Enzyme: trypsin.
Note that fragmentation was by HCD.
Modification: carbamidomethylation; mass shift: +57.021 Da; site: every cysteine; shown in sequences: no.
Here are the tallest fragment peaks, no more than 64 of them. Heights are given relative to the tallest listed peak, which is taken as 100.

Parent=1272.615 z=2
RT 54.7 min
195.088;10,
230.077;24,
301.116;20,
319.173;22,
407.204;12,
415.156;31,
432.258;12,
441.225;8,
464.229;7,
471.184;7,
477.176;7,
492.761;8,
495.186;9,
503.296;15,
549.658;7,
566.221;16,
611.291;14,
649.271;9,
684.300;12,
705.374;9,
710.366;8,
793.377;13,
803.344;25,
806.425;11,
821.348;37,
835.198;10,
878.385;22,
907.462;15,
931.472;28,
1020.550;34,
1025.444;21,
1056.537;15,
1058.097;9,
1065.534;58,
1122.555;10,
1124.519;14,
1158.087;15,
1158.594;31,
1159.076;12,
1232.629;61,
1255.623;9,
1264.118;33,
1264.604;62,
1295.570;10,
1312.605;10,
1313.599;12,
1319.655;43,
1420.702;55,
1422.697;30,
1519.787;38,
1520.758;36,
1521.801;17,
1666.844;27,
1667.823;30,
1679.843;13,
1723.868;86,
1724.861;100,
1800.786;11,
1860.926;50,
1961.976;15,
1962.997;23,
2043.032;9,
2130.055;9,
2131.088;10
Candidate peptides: {"NDANPATHGFVTSPDITTAMAISGR": "99%"}
Chemical formula: C107H170N32O38S
Calculated monoisotopic mass: 2543.2075 Da
Matched intensity: 75%
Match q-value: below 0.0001
Measured neutral mass: 2543.215 Da
Marked peaks:
195.088;10 (HG internal),
230.077;24 (b2),
301.116;20 (b3),
319.173;22 (y3),
407.204;12 (PATH internal),
415.156;31 (b4),
432.258;12 (y4),
441.225;8 (HGFV internal),
464.229;7 (PATHG internal),
471.184;7 (?),
477.176;7 (?),
492.761;8 (?),
495.186;9 (b5-17),
503.296;15 (y5),
549.658;7 (?),
566.221;16 (b6-17),
611.291;14 (PATHGF internal),
649.271;9 (?),
684.300;12 (b7),
705.374;9 (y7),
710.366;8 (?),
793.377;13 (?),
803.344;25 (b8-18),
806.425;11 (y8),
821.348;37 (b8),
835.198;10 (?),
878.385;22 (b9),
907.462;15 (y9),
931.472;28 (?),
1020.550;34 (y10),
1025.444;21 (b10),
1056.537;15 (y21-18^2),
1058.097;9 (?),
1065.534;58 (y21^2),
1122.555;10 (y22^2),
1124.519;14 (b11),
1158.087;15 (y23^2),
1158.594;31 (y23^2 M+1),
1159.076;12 (?),
1232.629;61 (y12),
1255.623;9 (?),
1264.118;33 (precursor-17^2),
1264.604;62 (?),
1295.570;10 (b13-17),
1312.605;10 (b13),
1313.599;12 (b13 M+1),
1319.655;43 (y13),
1420.702;55 (y14),
1422.697;30 (?),
1519.787;38 (y15),
1520.758;36 (?),
1521.801;17 (?),
1666.844;27 (y16),
1667.823;30 (?),
1679.843;13 (?),
1723.868;86 (y17),
1724.861;100 (y17 M+1),
1800.786;11 (?),
1860.926;50 (y18),
1961.976;15 (y19),
1962.997;23 (?),
2043.032;9 (?),
2130.055;9 (y21),
2131.088;10 (?)